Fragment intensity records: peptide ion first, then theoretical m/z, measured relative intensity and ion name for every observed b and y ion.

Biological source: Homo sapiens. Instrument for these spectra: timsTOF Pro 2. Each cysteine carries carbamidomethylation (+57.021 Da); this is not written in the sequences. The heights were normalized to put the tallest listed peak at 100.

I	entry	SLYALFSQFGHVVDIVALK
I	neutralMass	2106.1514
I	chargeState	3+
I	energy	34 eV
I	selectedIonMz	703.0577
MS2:
260.20 ... 30 <y2>
331.23 ... 77 <y3>
364.19 ... 51 <b3>
430.30 ... 20 <y4>
435.22 ... 31 <b4>
497.31 ... 46 <y9^2>
525.82 ... 76 <y10^2>
543.39 ... 6 <y5>
548.31 ... 16 <b5>
599.35 ... 28 <y11^2>
658.41 ... 14 <y6>
663.38 ... 13 <y12^2>
706.90 ... 80 <y13^2>
725.38 ... 11 <b13^2>
757.48 ... 19 <y7>
780.43 ... 42 <y14^2>
836.97 ... 25 <y15^2>
856.55 ... 6 <y8>
872.49 ... 51 <y16^2>
954.02 ... 100 <y17^2>
993.61 ... 12 <y9>
1050.63 ... 14 <y10>
1197.70 ... 6 <y11>
1251.62 ... 6 <b11>
1412.79 ... 6 <y13>
1559.86 ... 13 <y14>
$$$$

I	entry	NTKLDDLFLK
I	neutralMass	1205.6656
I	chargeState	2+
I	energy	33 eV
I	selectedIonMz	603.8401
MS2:
260.20 ... 100 <y2>
407.27 ... 98 <y3>
457.28 ... 34 <b4>
520.35 ... 66 <y4>
635.38 ... 39 <y5>
687.33 ... 54 <b6>
750.40 ... 57 <y6>
800.41 ... 36 <b7>
863.49 ... 72 <y7>
947.48 ... 85 <b8>
991.58 ... 88 <y8>
1092.63 ... 43 <y9>
$$$$

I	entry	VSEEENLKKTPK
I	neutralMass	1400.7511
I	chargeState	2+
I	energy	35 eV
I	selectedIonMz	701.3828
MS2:
244.17 ... 100 <y2>
345.21 ... 39 <y3>
445.19 ... 34 <b4>
473.31 ... 42 <y4>
601.40 ... 27 <y5>
688.28 ... 68 <b6>
801.36 ... 14 <b7>
828.53 ... 49 <y7>
957.57 ... 13 <y8>
1057.55 ... 34 <b9>
1215.66 ... 19 <y10>
$$$$

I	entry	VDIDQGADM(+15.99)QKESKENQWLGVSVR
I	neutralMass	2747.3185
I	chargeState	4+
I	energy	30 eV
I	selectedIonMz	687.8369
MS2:
315.70 ... 39 <y6^2>
517.31 ... 100 <y5>
630.39 ... 97 <y6>
1059.97 ... 45 <b18^2>
1238.08 ... 39 <b22^2>
$$$$

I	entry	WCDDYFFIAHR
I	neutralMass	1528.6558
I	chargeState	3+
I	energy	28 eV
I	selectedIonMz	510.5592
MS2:
312.18 ... 19 <y2>
383.21 ... 93 <y3>
496.30 ... 51 <y4>
643.37 ... 36 <y5>
672.30 ... 100 <y10^2>
740.23 ... 85 <b5>
790.44 ... 36 <y6>
1034.37 ... 17 <b7>
$$$$

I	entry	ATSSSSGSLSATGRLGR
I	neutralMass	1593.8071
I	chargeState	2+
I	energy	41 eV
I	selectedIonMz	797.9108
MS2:
345.22 ... 25 <y3>
347.16 ... 20 <b4>
434.19 ... 100 <b5>
730.43 ... 25 <y7>
817.46 ... 69 <y8>
1248.67 ... 65 <y13>
$$$$

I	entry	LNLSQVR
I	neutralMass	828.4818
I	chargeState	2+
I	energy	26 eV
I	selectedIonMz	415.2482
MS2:
274.19 ... 40 <y2>
402.25 ... 37 <y3>
489.28 ... 77 <y4>
602.36 ... 100 <y5>
716.40 ... 66 <y6>
$$$$

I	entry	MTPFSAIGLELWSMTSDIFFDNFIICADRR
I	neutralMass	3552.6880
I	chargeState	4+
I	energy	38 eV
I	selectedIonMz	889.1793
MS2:
331.22 ... 81 <y2>
517.28 ... 35 <y4>
748.37 ... 100 <b7>
787.38 ... 47 <y12^2>
805.39 ... 12 <b8>
903.48 ... 26 <y7>
918.48 ... 67 <b9>
995.48 ... 63 <y16^2>
1047.52 ... 15 <b10>
1061.00 ... 65 <y17^2>
1104.51 ... 78 <y18^2>
1197.55 ... 40 <y19^2>
1318.62 ... 15 <y21^2>
1403.67 ... 12 <y23^2>
$$$$

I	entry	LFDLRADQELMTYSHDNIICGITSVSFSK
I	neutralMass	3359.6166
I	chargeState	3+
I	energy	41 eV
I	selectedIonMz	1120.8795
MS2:
468.25 ... 100 <y4>
601.31 ... 24 <b10^2>
654.35 ... 67 <y6>
717.36 ... 58 <b12^2>
755.39 ... 58 <y7>
831.44 ... 12 <b7>
842.41 ... 25 <b14^2>
882.93 ... 60 <y16^2>
925.50 ... 12 <y9>
1014.99 ... 24 <y18^2>
1025.47 ... 44 <b17^2>
1082.01 ... 97 <b18^2>
1085.53 ... 46 <y10>
1138.55 ... 54 <b19^2>
1201.62 ... 37 <b10>
1265.60 ... 48 <y22^2>
1303.62 ... 47 <b22^2>
1433.71 ... 11 <b12>
1447.20 ... 11 <b25^2>
1490.71 ... 58 <b26^2>
1596.77 ... 25 <b13>
$$$$

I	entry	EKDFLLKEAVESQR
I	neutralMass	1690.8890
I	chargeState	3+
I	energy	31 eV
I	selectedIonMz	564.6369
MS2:
303.18 ... 32 <y2>
390.21 ... 100 <y3>
473.75 ... 66 <y8^2>
519.25 ... 38 <y4>
520.24 ... 52 <b4>
530.29 ... 17 <y9^2>
537.80 ... 72 <b9^2>
586.84 ... 85 <y10^2>
587.33 ... 62 <b10^2>
618.32 ... 52 <y5>
633.32 ... 65 <b5>
660.37 ... 46 <y11^2>
689.36 ... 52 <y6>
717.88 ... 86 <y12^2>
746.41 ... 82 <b6>
759.40 ... 15 <b13^2>
781.93 ... 86 <y13^2>
818.40 ... 89 <y7>
874.50 ... 80 <b7>
946.50 ... 57 <y8>
$$$$

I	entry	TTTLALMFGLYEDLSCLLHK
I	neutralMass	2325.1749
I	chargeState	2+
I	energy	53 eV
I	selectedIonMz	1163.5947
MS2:
488.27 ... 42 <b5>
601.36 ... 17 <b6>
670.37 ... 100 <y5>
732.40 ... 50 <b7>
757.40 ... 73 <y6>
985.51 ... 18 <y8>
1049.57 ... 36 <b10>
1114.56 ... 94 <y9>
1277.62 ... 39 <y10>
1447.72 ... 42 <y12>
1456.70 ... 21 <b13>
$$$$